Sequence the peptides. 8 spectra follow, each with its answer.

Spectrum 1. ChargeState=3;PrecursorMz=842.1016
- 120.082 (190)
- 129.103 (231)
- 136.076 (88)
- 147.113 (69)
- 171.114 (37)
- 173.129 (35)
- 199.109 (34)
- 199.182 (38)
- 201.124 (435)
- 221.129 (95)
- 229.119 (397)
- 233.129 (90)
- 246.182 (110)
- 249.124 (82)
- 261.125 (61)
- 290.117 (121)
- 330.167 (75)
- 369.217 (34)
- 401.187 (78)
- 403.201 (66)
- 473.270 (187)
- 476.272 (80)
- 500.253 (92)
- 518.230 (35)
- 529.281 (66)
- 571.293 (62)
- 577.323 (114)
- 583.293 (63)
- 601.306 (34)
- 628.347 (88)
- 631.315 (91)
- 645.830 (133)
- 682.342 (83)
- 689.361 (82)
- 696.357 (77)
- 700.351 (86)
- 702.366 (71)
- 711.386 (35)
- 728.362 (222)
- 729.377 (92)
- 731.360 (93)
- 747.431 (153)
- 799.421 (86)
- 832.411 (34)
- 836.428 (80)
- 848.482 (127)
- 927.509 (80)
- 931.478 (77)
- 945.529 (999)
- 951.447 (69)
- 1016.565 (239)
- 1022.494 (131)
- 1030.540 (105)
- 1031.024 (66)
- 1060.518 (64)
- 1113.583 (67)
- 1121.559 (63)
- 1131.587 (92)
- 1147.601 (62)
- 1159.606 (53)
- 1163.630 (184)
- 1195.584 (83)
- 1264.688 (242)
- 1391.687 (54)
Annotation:
* 120.082 = imm. F
* 645.830 = b_11^2
* 1022.494 = y_10
* 1030.540 = y_19^2
* 233.129 = b_4^2
* 689.361 = y_7
* 836.428 = y_8
* 702.366 = b_12^2
* 951.447 = y_9
* 1121.559 = y_11
What it could be:
1. VLHDPIRETDNIVADFGESAIGR (prob. 0.90)

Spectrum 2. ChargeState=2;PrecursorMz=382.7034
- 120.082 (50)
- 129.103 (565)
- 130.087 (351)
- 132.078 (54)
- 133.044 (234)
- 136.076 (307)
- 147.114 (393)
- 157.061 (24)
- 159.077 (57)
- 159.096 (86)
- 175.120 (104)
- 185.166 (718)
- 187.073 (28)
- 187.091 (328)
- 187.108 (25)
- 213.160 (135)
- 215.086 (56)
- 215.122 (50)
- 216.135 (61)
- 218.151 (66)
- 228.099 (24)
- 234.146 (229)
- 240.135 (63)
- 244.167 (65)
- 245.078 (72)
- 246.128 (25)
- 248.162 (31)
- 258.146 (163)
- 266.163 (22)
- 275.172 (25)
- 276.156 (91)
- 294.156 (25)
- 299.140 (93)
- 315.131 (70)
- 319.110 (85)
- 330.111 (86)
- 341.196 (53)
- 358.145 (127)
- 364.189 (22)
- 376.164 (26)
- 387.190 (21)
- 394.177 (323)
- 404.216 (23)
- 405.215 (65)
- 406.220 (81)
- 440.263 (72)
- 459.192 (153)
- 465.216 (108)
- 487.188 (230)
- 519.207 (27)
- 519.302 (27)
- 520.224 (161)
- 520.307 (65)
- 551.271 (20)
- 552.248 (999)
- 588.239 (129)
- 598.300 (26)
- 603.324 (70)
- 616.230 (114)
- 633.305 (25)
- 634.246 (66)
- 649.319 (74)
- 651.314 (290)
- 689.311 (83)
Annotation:
* 552.248 = y_5
* 185.166 = a_2
* 129.103 = y_1-18
* 147.114 = y_1
* 130.087 = y_1-17
* 394.177 = y_3
* 651.314 = y_6
* 133.044 = imm. C(cam)
* 234.146 = y_2
* 258.146 = int. VSA
* 213.160 = b_2
* 465.216 = y_4
* 319.110 = int. SAC(cam)
* 240.135 = int. VSA-18
* 216.135 = y_2-18
* 159.077 = int. SA
* 376.164 = y_3-18
* 187.108 = int. VS
* 633.305 = y_6-18
What it could be:
1. IVSAC(cam)SK (prob. 0.99)

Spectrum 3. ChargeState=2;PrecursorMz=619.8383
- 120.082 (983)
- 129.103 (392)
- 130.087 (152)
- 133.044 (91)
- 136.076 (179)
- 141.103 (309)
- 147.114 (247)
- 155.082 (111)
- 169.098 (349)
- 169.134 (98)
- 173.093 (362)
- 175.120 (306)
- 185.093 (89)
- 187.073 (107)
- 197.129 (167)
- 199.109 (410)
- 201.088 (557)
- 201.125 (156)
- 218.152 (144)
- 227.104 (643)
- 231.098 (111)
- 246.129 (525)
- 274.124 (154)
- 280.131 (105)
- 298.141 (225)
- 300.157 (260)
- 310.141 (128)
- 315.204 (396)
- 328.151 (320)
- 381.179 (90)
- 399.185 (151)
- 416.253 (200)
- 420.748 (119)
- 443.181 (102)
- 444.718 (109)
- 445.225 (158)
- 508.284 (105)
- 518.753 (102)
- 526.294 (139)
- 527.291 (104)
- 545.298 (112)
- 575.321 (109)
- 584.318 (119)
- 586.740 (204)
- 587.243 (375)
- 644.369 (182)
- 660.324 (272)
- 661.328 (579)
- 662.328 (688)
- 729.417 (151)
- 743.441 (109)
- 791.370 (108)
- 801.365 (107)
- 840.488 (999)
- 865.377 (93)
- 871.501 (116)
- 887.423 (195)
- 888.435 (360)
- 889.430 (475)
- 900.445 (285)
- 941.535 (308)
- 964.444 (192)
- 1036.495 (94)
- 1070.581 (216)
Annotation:
* 840.488 = y_8
* 315.204 = y_3
* 129.103 = y_1-18
* 169.098 = b_2
* 328.151 = int. PET
* 141.103 = a_2
* 941.535 = y_9
* 147.114 = y_1
* 298.141 = b_3
* 1070.581 = y_10
* 416.253 = y_4
* 644.369 = y_6
* 201.125 = y_2-17
* 130.087 = y_1-17
* 399.185 = b_4
* 218.152 = y_2
* 526.294 = int. PVVET
* 310.141 = int. PET-18
* 584.318 = y_11^2
* 420.748 = y_8^2
* 545.298 = y_5
* 743.441 = y_7
* 575.321 = y_11-18^2
* 280.131 = b_3-18
* 527.291 = y_5-18
* 381.179 = b_4-18
What it could be:
1. APETPVVETPAK (prob. 0.99)

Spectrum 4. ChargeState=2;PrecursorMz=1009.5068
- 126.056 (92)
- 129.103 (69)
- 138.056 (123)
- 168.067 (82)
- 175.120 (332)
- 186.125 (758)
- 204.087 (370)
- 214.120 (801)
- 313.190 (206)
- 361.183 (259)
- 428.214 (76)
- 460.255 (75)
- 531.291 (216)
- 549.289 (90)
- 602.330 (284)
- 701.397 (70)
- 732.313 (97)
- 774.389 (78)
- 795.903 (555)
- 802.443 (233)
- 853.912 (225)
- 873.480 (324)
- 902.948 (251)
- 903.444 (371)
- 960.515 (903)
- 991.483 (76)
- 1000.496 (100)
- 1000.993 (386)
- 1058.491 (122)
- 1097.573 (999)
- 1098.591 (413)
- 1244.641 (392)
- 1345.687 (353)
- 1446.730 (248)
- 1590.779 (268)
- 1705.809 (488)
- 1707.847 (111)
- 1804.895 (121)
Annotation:
* 1097.573 = y_11
* 960.515 = y_10
* 214.120 = b_2
* 186.125 = a_2
* 795.903 = y_16^2
* 1705.809 = y_17
* 1244.641 = y_12
* 1000.993 = precursor-17^2
* 903.444 = y_18^2 isotope
* 1345.687 = y_13
* 175.120 = y_1
* 873.480 = y_9
* 602.330 = y_6
* 1590.779 = y_16
* 361.183 = y_3
* 902.948 = y_18^2
* 1446.730 = y_14
* 802.443 = y_8
* 531.291 = y_5
* 313.190 = b_3
* 1058.491 = b_10
* 1804.895 = y_18
* 1000.496 = precursor-18^2
* 549.289 = y_11^2
* 428.214 = b_4
* 460.255 = y_4
* 701.397 = y_7
What it could be:
1. NVVDGSTTFHSATVAAVGER (prob. 0.99)

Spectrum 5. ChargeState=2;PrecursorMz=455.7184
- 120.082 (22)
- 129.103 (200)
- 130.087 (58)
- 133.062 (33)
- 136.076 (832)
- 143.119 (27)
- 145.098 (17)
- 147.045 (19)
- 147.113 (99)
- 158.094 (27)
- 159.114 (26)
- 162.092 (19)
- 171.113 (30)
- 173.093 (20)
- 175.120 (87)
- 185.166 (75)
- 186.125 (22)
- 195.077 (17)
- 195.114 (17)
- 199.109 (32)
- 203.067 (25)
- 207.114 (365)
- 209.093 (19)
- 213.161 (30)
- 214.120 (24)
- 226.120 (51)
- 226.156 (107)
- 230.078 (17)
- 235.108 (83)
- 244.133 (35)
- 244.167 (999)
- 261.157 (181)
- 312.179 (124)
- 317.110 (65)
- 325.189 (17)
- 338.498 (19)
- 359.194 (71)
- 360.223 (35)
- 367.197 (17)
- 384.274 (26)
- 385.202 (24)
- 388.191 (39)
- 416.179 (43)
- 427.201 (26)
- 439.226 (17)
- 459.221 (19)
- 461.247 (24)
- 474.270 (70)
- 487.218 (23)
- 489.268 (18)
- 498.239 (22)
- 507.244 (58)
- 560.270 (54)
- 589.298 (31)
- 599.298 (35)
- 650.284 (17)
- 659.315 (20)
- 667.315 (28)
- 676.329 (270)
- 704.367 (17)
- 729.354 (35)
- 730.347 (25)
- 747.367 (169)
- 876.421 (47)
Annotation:
* 136.076 = imm. Y
* 207.114 = a_2
* 676.329 = y_6
* 129.103 = y_1-18
* 261.157 = y_2
* 747.367 = y_7
* 147.113 = y_1
* 235.108 = b_2
* 474.270 = y_4
* 317.110 = int. SDN
* 130.087 = y_1-17
* 416.179 = int. SDNV
* 729.354 = y_7-18
* 360.223 = y_3
* 244.133 = y_2-17
* 589.298 = y_5
* 730.347 = y_7-17
* 203.067 = int. SD
* 214.120 = int. NV
* 186.125 = int. NV-28
* 650.284 = b_6
* 230.078 = int. DN
What it could be:
1. YASDNVNK (prob. 0.99)

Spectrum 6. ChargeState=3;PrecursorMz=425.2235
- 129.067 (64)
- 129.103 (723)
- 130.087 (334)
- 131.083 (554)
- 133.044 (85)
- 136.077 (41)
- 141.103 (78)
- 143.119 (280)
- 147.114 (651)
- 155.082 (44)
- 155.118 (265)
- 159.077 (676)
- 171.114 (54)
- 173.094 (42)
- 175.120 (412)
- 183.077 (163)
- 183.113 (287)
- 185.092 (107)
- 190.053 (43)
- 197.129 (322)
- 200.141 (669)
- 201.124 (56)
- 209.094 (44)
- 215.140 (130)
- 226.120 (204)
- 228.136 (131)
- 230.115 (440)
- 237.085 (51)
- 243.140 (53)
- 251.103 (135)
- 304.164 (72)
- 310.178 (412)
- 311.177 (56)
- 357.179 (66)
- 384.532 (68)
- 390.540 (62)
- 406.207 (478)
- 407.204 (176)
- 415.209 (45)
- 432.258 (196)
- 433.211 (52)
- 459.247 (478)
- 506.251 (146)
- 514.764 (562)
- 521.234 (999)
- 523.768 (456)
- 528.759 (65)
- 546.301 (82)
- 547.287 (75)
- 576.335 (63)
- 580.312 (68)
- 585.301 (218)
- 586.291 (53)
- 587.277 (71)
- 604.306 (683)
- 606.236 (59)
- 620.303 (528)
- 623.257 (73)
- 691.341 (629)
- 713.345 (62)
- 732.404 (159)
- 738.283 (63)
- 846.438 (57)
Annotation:
* 604.306 = y_5
* 200.141 = a_2
* 514.764 = y_9-18^2
* 459.247 = y_8^2
* 523.768 = y_9^2
* 175.120 = y_1
* 432.258 = y_3
* 732.404 = y_6
* 228.136 = b_2
* 547.287 = y_4
* 304.164 = y_2
* 587.277 = y_5-17
* 580.312 = y_10^2
* 357.179 = b_3
* 586.291 = y_5-18
* 415.209 = y_7-17^2
What it could be:
1. NLEANKGDKER (prob. 0.98)

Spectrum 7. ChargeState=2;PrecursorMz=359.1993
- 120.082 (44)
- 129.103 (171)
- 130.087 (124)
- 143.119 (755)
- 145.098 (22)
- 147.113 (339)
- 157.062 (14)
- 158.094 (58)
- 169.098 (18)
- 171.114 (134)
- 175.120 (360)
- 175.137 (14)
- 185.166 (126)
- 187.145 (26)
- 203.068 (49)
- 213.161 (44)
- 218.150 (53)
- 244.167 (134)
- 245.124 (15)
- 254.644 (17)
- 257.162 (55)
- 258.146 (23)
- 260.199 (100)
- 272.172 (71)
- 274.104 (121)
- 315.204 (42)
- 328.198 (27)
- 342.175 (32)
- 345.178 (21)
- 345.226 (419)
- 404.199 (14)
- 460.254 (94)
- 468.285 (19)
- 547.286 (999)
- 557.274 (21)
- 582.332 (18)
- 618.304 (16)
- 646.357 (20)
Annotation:
* 547.286 = y_5
* 143.119 = a_2
* 345.226 = y_3
* 175.120 = y_1
* 171.114 = b_2
* 274.104 = int. SDA
* 460.254 = y_4
* 158.094 = y_1-17
* 257.162 = y_2-17
* 203.068 = int. SD
* 328.198 = y_3-17
* 258.146 = b_3
* 646.357 = y_6
What it could be:
1. AVSDAVR (prob. 0.98)

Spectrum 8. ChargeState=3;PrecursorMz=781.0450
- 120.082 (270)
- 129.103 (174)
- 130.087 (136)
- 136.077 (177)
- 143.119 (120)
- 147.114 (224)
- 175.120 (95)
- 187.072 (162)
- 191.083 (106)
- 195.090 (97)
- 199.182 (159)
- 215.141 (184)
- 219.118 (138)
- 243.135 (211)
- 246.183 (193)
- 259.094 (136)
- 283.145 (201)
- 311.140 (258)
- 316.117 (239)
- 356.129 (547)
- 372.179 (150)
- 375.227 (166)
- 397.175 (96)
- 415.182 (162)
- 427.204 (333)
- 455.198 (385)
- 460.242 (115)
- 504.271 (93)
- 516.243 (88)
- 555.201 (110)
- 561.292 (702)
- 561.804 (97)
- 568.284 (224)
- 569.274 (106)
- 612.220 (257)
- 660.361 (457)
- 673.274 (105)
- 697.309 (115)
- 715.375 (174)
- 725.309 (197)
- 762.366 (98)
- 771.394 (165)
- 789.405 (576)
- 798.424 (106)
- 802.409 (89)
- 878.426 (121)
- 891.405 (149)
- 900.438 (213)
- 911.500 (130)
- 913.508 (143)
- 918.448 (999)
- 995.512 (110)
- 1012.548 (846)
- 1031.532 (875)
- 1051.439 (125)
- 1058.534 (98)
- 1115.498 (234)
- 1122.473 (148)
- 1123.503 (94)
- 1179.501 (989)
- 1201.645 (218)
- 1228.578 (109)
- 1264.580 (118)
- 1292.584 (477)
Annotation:
* 918.448 = y_8
* 1179.501 = b_11-18
* 1031.532 = y_9
* 561.292 = y_5
* 789.405 = y_7
* 356.129 = b_3-18
* 1292.584 = b_12-18
* 660.361 = y_6
* 455.198 = b_4-18
* 316.117 = int. GEE
* 568.284 = b_5-18
* 147.114 = y_1
* 1201.645 = y_11
* 900.438 = y_8-18
* 243.135 = int. IE
* 246.183 = y_2
* 215.141 = int. IE-28
* 129.103 = y_1-18
* 375.227 = y_3
* 771.394 = y_7-18
* 187.072 = int. GE
* 372.179 = int. IEE
* 891.405 = b_8-18
* 1122.473 = b_10-18
* 130.087 = y_1-17
* 259.094 = int. EE
* 1051.439 = b_9-18
* 878.426 = y_16^2
* 762.366 = b_7-18
* 195.090 = int. GH
* 504.271 = y_4
What it could be:
1. EPM(ox)VIGHEC(cam)AGIIEEVGEEVK (prob. 0.99)

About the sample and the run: The material is from Arabidopsis thaliana. Soluble protein extracts from 6-day-old seedlings grown on plates with or without the plastid translation inhibitor lincomycin were analysed by DDA proteomics to find chloroplast transit peptide fragments. Wild type and gun1 mutants were compared; the runs here are wild type (Col-0) only. Soluble proteins from ground 6 DAS seedlings in HEPES buffer, short SDS-PAGE, in-gel trypsin digestion; nanoLC on a 40 cm C18 column, 60 min gradient, Q Exactive HF DDA (top 30). Digestion protease: trypsin.